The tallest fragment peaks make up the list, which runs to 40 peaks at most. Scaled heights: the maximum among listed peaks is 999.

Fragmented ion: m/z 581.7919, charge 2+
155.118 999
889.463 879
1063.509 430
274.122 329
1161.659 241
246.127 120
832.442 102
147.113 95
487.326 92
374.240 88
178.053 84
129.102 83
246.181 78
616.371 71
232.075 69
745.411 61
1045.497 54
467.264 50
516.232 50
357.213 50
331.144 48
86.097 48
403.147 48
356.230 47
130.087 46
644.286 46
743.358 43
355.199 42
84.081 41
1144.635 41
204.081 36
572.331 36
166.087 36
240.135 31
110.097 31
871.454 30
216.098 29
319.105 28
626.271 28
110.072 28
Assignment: (carb)-VMGSEELQVK (prob. 0.35); or something unlisted (prob. 0.65)
Neutral mass: 1161.569 Da
Explained peaks:
84.081 → imm K-NH3
86.097 → imm L/I
129.102 → y1-H2O
130.087 → y1-NH3
147.113 → y1
246.127 → a2
246.181 → y2
274.122 → b2
331.144 → b3
356.230 → y3-H2O
357.213 → y3-NH3
374.240 → y3
403.147 → int GSEE
487.326 → y4
616.371 → y5
745.411 → y6
832.442 → y7
871.454 → y8-H2O
889.463 → y8

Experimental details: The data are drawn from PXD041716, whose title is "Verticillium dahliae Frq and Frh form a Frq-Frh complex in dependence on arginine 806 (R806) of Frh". Taxonomy: Verticillium dahliae JR2. Sample conditions: strain: JR2; material: mycelium; medium: simulated xylem medium; time: 2 days; extract: GFP pull-down eluate. The protease used was trypsin. Run on Q Exactive HF. These are deconvoluted peaks, so an ion of higher charge, the precursor included, can appear at its 1+ m/z.